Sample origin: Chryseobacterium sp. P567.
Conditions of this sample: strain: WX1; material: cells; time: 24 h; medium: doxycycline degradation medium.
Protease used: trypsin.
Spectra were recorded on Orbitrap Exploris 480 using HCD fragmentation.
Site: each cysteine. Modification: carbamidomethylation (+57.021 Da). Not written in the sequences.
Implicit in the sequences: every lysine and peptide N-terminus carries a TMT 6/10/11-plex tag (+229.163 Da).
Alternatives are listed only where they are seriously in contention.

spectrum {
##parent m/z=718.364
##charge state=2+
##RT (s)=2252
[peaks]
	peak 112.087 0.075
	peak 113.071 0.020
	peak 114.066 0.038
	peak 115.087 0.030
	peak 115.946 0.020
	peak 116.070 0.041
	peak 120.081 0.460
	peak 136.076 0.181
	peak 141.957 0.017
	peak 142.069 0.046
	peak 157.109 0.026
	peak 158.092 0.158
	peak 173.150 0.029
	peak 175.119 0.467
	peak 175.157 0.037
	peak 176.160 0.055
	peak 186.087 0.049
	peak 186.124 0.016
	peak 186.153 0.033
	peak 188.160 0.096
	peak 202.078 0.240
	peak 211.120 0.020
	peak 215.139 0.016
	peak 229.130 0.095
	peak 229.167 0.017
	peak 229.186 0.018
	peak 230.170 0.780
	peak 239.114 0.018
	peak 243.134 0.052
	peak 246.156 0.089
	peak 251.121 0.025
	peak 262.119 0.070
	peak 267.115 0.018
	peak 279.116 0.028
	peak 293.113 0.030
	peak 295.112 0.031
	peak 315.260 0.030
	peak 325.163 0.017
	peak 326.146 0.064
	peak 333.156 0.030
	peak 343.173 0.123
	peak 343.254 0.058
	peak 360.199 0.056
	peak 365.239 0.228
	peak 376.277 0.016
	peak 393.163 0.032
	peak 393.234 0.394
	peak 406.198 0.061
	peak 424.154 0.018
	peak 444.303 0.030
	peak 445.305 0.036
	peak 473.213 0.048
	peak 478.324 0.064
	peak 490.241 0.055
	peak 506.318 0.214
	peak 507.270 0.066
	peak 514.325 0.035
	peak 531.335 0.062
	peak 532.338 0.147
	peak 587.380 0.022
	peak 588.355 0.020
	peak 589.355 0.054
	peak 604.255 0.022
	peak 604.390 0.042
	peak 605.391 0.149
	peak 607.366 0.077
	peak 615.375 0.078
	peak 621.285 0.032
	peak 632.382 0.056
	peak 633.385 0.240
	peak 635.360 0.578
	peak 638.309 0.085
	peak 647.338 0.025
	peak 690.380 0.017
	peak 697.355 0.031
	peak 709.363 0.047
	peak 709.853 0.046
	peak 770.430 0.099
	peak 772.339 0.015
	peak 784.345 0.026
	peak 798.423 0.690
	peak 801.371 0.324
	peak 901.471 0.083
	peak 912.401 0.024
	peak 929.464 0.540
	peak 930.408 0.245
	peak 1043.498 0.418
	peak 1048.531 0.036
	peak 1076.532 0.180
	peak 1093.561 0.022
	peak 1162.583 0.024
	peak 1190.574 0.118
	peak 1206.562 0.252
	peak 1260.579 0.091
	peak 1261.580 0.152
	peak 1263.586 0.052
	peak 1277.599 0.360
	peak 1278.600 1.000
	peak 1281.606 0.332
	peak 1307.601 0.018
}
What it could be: {"YLEYMFNAR": "99%"}
Chemical formula: C64[13C]4H99N14[15N]O17S; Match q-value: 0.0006; Protein: Acyl-CoA thioesterase (EU348_12725, A0A411DNP9); Observed mass: 1434.713 Da; Order not fixed by the main ion series: none
Fragment annotation:
immonium R-NH3: 112.087
immonium F: 120.081
immonium Y: 136.076
y1-H2O: 157.109
y1-NH3: 158.092
y1: 175.119
internal NA: 186.087
internal LE-CO: 215.139
y2-NH3: 229.130
tag ion: 230.170
internal LE: 243.134
y2: 246.156
internal MF-CO: 251.121
internal FN: 262.119
internal YM-CO: 267.115
internal MF: 279.116
internal EY: 293.113
internal YM: 295.112
internal FNA: 333.156
y3-NH3: 343.173
y3: 360.199
a1: 365.239
b1: 393.234
internal LEY: 406.198
internal EYM: 424.154
a2: 478.324
y4-NH3: 490.241
b2: 506.318
y4: 507.270
a3: 607.366
y5-NH3: 621.285
b3: 635.360
y5: 638.309
precursor-H2O^2: 709.363
precursor-NH3^2: 709.853
a4: 770.430
y6-NH3: 784.345
b4: 798.423
y6: 801.371
a5: 901.471
y7-H2O: 912.401
b5: 929.464
y7: 930.408
y8: 1043.498
a6: 1048.531
b6: 1076.532
a7: 1162.583
b7: 1190.574